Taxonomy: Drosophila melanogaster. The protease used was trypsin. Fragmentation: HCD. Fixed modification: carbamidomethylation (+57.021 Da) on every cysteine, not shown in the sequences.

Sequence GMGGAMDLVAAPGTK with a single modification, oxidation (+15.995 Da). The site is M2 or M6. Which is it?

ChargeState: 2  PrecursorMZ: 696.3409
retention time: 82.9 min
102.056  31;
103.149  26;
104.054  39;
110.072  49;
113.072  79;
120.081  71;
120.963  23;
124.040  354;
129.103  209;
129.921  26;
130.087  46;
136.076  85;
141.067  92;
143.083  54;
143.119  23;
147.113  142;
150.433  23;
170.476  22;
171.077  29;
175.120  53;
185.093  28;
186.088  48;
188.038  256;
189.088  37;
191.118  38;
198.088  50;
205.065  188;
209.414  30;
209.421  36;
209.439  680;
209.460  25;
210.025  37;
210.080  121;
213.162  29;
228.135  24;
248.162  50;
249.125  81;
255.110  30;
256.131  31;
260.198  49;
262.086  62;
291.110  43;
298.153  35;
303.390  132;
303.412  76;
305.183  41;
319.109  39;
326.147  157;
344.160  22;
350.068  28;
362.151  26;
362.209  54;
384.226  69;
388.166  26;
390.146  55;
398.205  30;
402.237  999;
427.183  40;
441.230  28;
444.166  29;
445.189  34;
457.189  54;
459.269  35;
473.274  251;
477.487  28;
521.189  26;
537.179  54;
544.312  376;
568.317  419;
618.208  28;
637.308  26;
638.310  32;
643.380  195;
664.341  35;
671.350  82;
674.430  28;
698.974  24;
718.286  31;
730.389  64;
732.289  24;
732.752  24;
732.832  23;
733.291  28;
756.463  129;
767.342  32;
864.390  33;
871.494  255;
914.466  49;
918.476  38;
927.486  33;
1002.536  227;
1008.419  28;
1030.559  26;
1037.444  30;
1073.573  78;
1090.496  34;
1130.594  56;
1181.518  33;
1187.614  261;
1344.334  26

Take b2 at 205.065, y10 at 1002.536 and y13 at 1187.614: this evidence fits M2 and not M6. The modification lies on M2, hence GM[+15.9949]GGAMDLVAAPGTK.

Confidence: confident, 99%
Peak annotations: {"immonium M": 104.05, "y1-H2O": 129.10, "y1-NH3": 130.09, "b2-CH4SO": 141.07, "int. AA": 143.08, "y1": 147.11, "int. GGA": 186.09, "b3-CH4SO": 198.09, "b2": 205.07, "int. LV": 213.16, "y2": 248.16, "b4-CH4SO": 255.11, "int. PGT": 256.13, "b3": 262.09, "y3": 305.18, "b4": 319.11, "b5-CH4SO": 326.15, "a5": 362.15, "y4-H2O": 384.23, "b5": 390.15, "y4": 402.24, "b6-CH4SO": 457.19, "y5": 473.27, "b6": 521.19, "y6": 544.31, "b7-H2O": 618.21, "y7": 643.38, "prec-CH4SO^2+": 664.34, "y8": 756.46, "y9": 871.49, "y10": 1002.54, "y11": 1073.57, "y12": 1130.59, "y13": 1187.61}